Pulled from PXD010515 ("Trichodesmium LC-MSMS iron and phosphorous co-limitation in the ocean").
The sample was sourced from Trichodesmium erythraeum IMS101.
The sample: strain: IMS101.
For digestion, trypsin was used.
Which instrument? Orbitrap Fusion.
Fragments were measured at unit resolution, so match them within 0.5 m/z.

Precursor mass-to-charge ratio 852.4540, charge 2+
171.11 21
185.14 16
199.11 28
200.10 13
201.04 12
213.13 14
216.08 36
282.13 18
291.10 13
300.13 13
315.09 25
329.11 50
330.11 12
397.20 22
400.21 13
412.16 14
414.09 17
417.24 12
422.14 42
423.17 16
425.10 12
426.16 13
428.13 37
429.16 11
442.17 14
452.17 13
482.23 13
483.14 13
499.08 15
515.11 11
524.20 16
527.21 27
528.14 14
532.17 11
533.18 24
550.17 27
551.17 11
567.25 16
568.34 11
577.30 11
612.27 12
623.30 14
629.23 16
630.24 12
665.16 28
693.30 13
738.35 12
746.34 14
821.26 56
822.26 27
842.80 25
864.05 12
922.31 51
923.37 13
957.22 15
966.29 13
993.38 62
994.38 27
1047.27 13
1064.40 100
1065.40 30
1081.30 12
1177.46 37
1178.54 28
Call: VVTNLLAATGVDQMGSK
Match probability: 99%
Close rivals: none found
Molecular formula: C72H126N20O25S; Precursor mass error: +0.6 ppm; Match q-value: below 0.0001; Source protein: Conserved TM helix (Tery_0500, Q118W9); Protein's organism: Trichodesmium erythraeum
Peak identities: a2 = 171.11, b2 = 199.11, b3-H2O = 282.13, y3 = 291.10, b3 = 300.13, b4-NH3 = 397.20, b4 = 414.09, y4 = 422.14, y4 M+1 = 423.17, b5 = 527.21, y5-H2O = 532.17, y5-NH3 or y11++ = 533.18, y5 = 550.17, y5 M+1 = 551.17, a6 = 612.27, b6-NH3 = 623.30, y6 = 665.16, b7-H2O = 693.30, y8 = 821.26, y8 M+1 = 822.26, y9 = 922.31, y10 = 993.38, y10 M+1 = 994.38, y11 = 1064.40, y11 M+1 = 1065.40, y12 = 1177.46, y12 M+1 = 1178.54